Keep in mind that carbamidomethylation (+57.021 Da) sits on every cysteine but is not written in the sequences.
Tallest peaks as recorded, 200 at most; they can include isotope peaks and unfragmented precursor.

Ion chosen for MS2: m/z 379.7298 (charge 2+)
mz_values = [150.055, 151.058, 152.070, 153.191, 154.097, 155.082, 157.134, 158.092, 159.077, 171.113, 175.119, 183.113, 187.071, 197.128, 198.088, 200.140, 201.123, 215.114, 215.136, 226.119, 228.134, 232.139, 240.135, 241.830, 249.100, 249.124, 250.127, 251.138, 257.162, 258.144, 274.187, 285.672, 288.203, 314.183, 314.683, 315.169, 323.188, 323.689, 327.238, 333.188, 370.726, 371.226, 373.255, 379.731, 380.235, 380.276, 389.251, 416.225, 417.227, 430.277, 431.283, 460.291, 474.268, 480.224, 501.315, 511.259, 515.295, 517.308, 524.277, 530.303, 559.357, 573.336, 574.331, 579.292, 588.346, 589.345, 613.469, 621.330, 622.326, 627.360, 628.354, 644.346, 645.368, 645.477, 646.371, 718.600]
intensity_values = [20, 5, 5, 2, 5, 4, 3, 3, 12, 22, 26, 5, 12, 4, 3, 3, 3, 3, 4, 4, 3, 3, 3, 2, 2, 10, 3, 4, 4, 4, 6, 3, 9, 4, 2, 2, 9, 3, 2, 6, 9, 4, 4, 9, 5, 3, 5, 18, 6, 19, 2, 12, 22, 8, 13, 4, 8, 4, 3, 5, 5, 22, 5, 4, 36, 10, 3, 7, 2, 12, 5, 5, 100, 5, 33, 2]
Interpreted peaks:
ion	m/z
y1	175.119
y2	274.187
y3	373.255
y4	430.277
y5	501.315
y6	588.346
y7	645.368
y7^2+	323.188
b2	171.113
b3	258.144
y1-17	158.092
y2-17	257.162
y6-18^2+	285.672
y7-18	627.360
y7-18^2+	314.183
b3-18	240.135
p-18^2+	370.726
p^2+	379.731
int(SA)	159.077
int(AGV)	228.134
int(SAGV)	315.169
y7-18^2+ 13C	314.683
y7^2+ 13C	323.689
p-18^2+ 13C	371.226
p^2+ 13C	380.235
y4 13C	431.283
y6 13C	589.345
y7 13C	646.371
Putative peptide: IGSAGVVR, 0.99
Theoretical neutral mass: 757.4446 Da
Precursor mass error: +0.5 ppm
Explained intensity: 56%
Neutral mass: 757.445 Da
Stretches of unproven order: none

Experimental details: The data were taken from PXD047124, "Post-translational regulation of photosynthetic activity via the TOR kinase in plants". Species: Nicotiana benthamiana. Recorded for this sample: material: leaf; treatment: biotin labelling; extract: streptavidin enrichment of biotinylated proteins. The digest was prepared with trypsin. How were the spectra acquired? On Q Exactive, using HCD.